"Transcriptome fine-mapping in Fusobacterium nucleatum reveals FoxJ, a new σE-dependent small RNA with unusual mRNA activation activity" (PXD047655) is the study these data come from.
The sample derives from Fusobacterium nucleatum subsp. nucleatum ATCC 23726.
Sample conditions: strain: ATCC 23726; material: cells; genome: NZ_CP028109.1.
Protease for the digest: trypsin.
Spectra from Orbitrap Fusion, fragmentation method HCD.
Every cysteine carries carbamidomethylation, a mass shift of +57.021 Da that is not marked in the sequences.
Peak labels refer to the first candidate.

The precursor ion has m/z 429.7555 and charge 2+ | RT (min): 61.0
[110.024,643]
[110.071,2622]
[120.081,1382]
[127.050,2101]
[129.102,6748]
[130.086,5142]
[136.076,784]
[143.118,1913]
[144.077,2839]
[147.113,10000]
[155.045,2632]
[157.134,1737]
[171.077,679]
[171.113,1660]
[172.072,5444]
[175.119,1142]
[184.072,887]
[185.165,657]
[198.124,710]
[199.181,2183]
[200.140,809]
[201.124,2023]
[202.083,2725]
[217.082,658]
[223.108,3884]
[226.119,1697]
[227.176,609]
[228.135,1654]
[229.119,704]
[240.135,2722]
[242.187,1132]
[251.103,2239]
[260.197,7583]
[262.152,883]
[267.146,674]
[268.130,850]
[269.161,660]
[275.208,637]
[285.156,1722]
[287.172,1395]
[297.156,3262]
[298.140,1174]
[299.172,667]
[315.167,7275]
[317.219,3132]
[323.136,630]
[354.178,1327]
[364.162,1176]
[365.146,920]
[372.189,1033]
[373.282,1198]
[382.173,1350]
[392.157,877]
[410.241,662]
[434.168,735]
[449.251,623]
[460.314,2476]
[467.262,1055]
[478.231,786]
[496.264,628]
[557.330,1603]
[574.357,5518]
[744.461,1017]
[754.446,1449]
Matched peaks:
y1+ +K	147.113
y2+ +I	260.197
y3+ +L	373.282
y4+ +S	460.314
y5+ +N	574.357
y7+ +GI	744.461
b2+ +NG	172.072
b3+ +I	285.156
y1-H2O+	129.102
y1-NH3+	130.086
y2-H2O+	242.187
y5-NH3+	557.330
b2-NH3+	155.045
b3-H2O+	267.146
b3-NH3+	268.130
b4-NH3+	382.173
a2+	144.077
int(INS-H2O)	297.156
int(INS)	315.167
int(GINS)	372.189
Putative peptide: NGINSLIK [99%]
Molecular formula: C37H67N11O12
Theoretical neutral mass: 857.4971 Da
Precursor error: -0.7 ppm
Matched intensity: 54%
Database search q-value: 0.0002
Species: Fusobacterium nucleatum
Observed mass: 857.496 Da